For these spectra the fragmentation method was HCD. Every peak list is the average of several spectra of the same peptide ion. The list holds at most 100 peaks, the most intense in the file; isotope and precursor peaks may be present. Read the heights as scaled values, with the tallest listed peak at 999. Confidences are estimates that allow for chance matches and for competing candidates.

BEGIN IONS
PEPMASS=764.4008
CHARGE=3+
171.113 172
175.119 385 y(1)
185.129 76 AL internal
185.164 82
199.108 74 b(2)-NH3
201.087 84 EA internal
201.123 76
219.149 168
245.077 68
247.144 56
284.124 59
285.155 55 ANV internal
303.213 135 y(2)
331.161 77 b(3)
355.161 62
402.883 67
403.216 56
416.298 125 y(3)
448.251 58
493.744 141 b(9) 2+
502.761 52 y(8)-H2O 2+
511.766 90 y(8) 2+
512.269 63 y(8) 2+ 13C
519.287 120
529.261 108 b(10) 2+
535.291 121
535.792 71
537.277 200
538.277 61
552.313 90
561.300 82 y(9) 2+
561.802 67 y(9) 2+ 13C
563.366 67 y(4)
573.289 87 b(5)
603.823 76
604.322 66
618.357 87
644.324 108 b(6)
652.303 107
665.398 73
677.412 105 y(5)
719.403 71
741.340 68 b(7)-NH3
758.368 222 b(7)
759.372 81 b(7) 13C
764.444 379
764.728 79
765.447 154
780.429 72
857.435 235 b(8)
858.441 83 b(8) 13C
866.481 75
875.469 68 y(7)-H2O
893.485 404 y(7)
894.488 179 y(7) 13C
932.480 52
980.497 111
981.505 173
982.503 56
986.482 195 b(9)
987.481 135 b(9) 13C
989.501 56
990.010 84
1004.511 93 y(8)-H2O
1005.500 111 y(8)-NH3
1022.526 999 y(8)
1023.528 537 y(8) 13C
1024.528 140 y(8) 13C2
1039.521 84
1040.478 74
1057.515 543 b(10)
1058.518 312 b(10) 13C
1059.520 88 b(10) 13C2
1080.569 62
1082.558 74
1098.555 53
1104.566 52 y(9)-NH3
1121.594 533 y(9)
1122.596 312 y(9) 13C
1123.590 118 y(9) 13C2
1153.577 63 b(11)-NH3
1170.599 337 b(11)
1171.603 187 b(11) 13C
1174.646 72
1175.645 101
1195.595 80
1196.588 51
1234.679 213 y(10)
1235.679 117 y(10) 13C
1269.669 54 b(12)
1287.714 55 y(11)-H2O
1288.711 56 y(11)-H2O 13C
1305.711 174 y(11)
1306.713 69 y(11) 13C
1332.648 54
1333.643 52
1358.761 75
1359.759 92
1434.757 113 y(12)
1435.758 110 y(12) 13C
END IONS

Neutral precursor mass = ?
M = (m/z − 1.00728) × 3 = 2290.181 Da.

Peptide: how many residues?
The peptide is 20 residues long.

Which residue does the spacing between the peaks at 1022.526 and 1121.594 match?
gap=99.068; residue=valine (V); residue mass=99.068

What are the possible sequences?
KSDLEANVEALVEESNFLKR
Certainty: firm

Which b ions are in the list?
b3, b5, b6, b7, b8, b9, b10, b11 and b12.

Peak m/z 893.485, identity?
The ion observed at m/z 893.485 is y(7). It represents the last 7 residues (ESNFLKR), charge 1+.

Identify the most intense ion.
The m/z 1022.526 peak is y(8), meaning the last 8 residues (EESNFLKR), charge 1+.